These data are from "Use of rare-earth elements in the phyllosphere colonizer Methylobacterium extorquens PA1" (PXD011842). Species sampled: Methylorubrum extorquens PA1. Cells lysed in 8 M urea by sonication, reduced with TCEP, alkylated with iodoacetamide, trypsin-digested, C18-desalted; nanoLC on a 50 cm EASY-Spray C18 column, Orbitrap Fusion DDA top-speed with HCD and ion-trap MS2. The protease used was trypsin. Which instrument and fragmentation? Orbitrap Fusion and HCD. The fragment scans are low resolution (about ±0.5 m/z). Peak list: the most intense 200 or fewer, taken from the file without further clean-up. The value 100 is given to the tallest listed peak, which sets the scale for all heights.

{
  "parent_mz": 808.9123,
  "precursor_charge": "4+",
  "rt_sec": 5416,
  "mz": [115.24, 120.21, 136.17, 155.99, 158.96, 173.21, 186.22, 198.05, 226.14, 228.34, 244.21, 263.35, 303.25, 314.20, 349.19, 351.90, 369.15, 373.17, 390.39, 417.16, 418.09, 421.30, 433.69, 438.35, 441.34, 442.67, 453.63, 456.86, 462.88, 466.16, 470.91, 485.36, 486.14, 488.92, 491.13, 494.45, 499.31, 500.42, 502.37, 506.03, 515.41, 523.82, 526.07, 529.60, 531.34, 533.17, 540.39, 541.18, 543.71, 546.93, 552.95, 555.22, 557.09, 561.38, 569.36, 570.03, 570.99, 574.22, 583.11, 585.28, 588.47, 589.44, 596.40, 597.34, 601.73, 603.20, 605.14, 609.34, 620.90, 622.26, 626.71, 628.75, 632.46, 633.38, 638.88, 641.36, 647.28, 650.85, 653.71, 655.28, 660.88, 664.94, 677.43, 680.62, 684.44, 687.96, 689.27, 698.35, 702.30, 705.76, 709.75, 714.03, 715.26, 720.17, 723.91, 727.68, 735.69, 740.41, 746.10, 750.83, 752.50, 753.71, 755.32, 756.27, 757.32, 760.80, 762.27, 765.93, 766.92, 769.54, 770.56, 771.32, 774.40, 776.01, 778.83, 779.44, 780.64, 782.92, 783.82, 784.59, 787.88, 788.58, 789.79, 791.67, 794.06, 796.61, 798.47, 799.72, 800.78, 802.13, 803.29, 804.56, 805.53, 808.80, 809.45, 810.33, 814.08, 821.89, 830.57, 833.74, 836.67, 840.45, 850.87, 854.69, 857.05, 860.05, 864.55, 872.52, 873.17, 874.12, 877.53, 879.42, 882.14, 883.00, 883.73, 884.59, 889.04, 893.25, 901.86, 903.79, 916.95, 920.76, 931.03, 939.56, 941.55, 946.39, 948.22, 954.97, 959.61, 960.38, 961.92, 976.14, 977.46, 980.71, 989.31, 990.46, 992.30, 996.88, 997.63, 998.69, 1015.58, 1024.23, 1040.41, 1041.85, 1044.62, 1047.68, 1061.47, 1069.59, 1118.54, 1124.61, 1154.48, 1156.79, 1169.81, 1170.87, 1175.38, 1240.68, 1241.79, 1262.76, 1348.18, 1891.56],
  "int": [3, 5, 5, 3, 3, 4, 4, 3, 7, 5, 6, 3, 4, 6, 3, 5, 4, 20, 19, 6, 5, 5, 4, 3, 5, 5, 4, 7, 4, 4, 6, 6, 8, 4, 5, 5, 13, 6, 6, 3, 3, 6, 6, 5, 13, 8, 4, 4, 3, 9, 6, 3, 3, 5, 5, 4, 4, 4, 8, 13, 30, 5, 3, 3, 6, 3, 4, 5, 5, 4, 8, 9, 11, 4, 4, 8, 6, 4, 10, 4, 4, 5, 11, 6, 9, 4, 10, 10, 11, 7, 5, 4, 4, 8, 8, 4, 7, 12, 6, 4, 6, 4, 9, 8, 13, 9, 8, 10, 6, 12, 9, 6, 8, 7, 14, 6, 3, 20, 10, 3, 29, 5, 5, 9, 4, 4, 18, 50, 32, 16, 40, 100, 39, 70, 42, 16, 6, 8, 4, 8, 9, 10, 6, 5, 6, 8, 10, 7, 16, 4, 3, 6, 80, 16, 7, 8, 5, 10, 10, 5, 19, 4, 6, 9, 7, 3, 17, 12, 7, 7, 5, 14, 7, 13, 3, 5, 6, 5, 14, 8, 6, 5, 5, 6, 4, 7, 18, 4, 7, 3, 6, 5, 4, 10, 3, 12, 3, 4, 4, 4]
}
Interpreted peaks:
y2 +RK: 303.25
y6: 779.44
y6++: 390.39
y9++ +PAN: 531.34
y11 +SN: 1262.76
y13++ +QF: 769.54
y15++ +PQ: 882.14
b2 +(carb)-AE: 244.21
b3 +E: 373.17
b4 +L: 486.14
b6 +LR: 755.32
b7 +E: 884.59
b8++ +I: 499.31
b10++ +DG: 585.28
b11 +A: 1240.68
b21++: 1170.87
y10++ or y15+++: 588.47
y9 or y19++: 1061.47
prec-H2O++++: 804.56
immonium F: 120.21
y6 13C: 780.64
b11 13C: 1241.79
Best match: (carb)-AEELLREIDGAVMPQQFSNPANPEIHRK
Posterior probability: 85%
Runners-up: something else (15%)
Precursor mass error: +3.3 ppm | Explained intensity: 22% | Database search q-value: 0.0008 | Order not fixed by the main ion series: A1-E2, L5-R6, D9-G10, V12-M13, P14-Q15, Q16-F17, S18-N19, P20-A21, P23-H26, R27-K28